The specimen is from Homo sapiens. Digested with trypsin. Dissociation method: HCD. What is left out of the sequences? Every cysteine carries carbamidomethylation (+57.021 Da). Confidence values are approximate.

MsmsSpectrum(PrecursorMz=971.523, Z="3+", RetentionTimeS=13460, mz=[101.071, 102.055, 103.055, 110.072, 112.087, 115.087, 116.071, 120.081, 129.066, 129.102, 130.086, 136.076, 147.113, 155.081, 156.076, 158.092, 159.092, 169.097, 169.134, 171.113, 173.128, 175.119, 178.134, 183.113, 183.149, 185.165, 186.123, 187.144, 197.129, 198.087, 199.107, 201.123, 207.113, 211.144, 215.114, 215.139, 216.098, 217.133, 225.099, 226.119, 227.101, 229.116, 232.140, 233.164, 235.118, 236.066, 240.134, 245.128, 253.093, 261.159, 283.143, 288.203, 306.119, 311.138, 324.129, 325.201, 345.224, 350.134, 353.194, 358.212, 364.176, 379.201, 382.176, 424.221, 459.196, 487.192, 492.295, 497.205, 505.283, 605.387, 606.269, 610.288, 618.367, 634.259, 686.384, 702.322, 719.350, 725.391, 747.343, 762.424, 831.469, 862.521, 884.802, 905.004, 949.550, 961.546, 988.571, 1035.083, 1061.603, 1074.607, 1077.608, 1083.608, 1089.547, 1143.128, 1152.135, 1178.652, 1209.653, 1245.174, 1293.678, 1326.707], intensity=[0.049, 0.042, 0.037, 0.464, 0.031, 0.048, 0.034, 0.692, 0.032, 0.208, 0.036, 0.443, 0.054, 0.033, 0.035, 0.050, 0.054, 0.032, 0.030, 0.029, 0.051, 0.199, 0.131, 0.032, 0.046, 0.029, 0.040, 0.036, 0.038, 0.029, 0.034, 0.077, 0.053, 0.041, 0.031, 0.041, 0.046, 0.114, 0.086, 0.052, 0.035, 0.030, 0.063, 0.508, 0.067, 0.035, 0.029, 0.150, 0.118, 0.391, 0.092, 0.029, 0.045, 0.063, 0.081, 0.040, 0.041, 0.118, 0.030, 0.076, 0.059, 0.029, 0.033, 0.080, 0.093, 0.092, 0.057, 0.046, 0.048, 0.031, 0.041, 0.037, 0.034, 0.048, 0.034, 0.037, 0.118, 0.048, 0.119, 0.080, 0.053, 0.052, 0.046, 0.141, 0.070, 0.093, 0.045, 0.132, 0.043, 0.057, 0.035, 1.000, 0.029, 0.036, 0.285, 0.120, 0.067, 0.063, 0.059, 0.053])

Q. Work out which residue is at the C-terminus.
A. Arginine [R].

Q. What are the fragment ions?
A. y1 +R 175.119 | y2 +G 232.140 | y3 +I 345.224 | y4 +F 492.295 | y8 862.521 | y9 +S 949.550 | y10 +Q 1077.608 | y11 +T 1178.652 | y12 +D 1293.678 | y13++ +R 725.391 | y15++ +LV 831.469 | y16++ +F 905.004 | y17++ +I 961.546 | y18++ +F 1035.083 | y19++ +P 1083.608 | y20++ +H 1152.135 | y21++ +D 1209.653 | y22++ +A 1245.174 | y23++ +Y 1326.707 | y23+++ 884.802 | b2 +LF 261.159 | b3 +Y 424.221 | b5 +AD 610.288 | b6 +H 747.343 | y1-NH3 158.092 | y2-NH3 215.114 | y19-H2O++ 1074.607 | y20-H2O++ 1143.128 | b19-NH3++ 1089.547 | a2 233.164 | a6 719.350 | int IG 171.113 | int SL-CO 173.128 | int SL-H2O 183.113 | int QS-H2O 198.087 | int SL 201.123 | int QS 216.098 | int PF-CO 217.133 | int DH-CO 225.099 | int HP 235.118 | int PF 245.128 | int DH 253.093 | int FY-CO 283.143 | int FY 311.138 | int ADH 324.129 | int YAD 350.134 | int PFI 358.212 | int FYA 382.176 | int YADH 487.192 | int FYAD 497.205 | int PFIF 505.283 | int PFIFL 618.367 | imm Q 101.071 | imm H 110.072 | imm R-NH3 112.087 | imm F 120.081 | imm Y 136.076

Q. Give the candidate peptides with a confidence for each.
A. LFYADHPFIFLVRDTQSGSLLFIGR
P(correct): 0.99